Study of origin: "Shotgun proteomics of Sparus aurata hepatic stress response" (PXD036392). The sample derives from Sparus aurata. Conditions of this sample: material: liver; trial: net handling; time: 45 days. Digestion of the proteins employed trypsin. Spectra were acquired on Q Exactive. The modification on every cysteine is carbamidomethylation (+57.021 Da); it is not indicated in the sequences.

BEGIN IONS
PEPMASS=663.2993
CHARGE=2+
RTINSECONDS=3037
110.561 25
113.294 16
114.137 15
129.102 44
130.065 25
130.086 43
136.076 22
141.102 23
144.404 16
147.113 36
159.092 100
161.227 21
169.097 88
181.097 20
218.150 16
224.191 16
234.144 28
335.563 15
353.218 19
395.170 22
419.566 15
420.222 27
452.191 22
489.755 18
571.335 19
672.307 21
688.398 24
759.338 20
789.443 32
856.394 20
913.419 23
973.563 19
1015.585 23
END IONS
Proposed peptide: EPWGPSHDWSK (confidence 0.99)
Mods: none; Molecular formula: C61H80N16O18; Calculated monoisotopic mass: 1324.5836 Da; Mass error: +0.3 ppm; Source protein: Carboxymethylenebutenolidase homolog (CMBL, A0A671XEN8); Species: Sparus aurata
Interpreted peaks: 129.102 [y1-H2O], 130.086 [y1-NH3], 147.113 [y1], 159.092 [imm W], 234.144 [y2], 395.170 [b3-H2O], 420.222 [y3], 452.191 [b4-H2O], 672.307 [y5], 759.338 [y6], 856.394 [y7], 913.419 [y8]